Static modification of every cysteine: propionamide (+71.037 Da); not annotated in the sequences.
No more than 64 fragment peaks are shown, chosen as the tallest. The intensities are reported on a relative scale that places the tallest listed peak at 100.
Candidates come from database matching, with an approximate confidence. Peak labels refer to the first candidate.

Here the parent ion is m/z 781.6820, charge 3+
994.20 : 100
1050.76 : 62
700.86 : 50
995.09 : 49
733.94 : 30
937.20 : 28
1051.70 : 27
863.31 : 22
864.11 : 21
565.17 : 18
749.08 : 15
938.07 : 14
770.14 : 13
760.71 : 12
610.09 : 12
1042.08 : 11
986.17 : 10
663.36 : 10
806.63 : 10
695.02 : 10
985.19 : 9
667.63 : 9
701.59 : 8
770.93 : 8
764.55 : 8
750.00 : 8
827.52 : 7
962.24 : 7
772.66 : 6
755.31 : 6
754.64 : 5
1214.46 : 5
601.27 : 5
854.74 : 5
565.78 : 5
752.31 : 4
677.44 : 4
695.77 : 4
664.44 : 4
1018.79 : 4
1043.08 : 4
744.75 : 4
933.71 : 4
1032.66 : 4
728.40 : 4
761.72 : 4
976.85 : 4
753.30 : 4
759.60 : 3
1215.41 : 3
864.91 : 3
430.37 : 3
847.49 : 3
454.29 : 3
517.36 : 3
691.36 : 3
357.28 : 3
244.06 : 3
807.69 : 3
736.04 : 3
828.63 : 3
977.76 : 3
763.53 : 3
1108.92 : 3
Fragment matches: 244.06 b3, 357.28 b4, 454.29 b5-NH3, 517.36 y5, 610.09 y11^2, 663.36 y17^3, 667.63 y12^2, 677.44 b13^2, 700.86 y18^3, 733.94 y19^3, 749.08 y13^2, 806.63 y14^2, 827.52 y7, 828.63 y7 isotope, 847.49 b8, 863.31 y15^2, 937.20 y16^2, 985.19 y17-H2O^2, 994.20 y17^2, 1050.76 y18^2
Possible peptides:
1. SGVLNM[+15.9949]NDYDGNGYYFNAGKK, 99%
Mods: oxidation on M6; Theoretical neutral mass: 2342.0274 Da; Error: -1.4 ppm; Share of listed intensity explained: 53%; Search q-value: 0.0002; Order not fixed by the main ion series: S1-G2, G11-G13, Y15-F16, N17-K21

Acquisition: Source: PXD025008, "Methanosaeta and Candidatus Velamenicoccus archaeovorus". Experimental condition: run type: fraction series; organism: Methanosaeta and Candidatus Velamenicoccus archaeovorus (enrichment culture); material: cells; medium: methanogenic medium with limonene as carbon source; extract: 10 000 S pellet (10kS cells); fraction: gel slice 02. The protease used was trypsin. Setup: LTQ Orbitrap Velos, CID. The fragment scans are low resolution (about ±0.5 m/z).